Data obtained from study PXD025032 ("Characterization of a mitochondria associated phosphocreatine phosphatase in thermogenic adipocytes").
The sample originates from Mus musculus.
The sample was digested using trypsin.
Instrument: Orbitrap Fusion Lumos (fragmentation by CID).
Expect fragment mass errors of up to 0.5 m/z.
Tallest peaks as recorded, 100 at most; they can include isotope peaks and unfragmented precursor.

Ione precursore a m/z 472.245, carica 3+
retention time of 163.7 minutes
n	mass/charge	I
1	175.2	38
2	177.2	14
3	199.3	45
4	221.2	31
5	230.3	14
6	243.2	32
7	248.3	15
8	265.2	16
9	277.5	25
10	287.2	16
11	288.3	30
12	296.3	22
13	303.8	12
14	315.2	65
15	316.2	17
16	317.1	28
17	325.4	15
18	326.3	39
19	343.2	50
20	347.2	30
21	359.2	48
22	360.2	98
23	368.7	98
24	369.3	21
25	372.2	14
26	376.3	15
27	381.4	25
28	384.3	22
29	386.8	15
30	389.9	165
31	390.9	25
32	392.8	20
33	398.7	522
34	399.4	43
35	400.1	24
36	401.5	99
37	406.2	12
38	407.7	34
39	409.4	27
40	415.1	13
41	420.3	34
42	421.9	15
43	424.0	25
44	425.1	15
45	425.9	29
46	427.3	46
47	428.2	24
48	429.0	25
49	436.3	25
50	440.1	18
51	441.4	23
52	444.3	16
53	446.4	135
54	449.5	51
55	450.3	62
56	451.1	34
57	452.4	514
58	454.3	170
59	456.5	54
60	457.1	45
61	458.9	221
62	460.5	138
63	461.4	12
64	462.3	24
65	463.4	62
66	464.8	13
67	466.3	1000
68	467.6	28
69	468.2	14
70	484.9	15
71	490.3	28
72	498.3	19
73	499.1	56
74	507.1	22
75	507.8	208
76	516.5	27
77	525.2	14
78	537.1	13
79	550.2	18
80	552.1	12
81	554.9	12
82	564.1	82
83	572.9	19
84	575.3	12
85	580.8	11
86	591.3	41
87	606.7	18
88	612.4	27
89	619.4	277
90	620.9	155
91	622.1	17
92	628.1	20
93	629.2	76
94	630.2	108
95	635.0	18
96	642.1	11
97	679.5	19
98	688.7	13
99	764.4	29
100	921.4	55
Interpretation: [+42.0106]-M[+15.9949]RLGNRPEDIR [0.90]
PTMs: acetylation on the N-terminus and oxidation on M1
Chemical formula: C57H99N21O19S
Share of listed intensity explained: 27%
Source protein: Protocadherin alpha-9 (Pcdha9, Q91Y11)
Location: 1-11
Taxon: Mus musculus
Observed mass: 1413.713 Da
Order not fixed by the main ion series: M1-L3, G4-N5, P7-D9
Annotated peaks:
* 315.2 = y5^2
* 458.9 = b3
* 466.3 = prec-H2O^3
* 564.1 = b9^2
* 620.9 = b10^2
* 629.2 = y5
* 630.2 = b5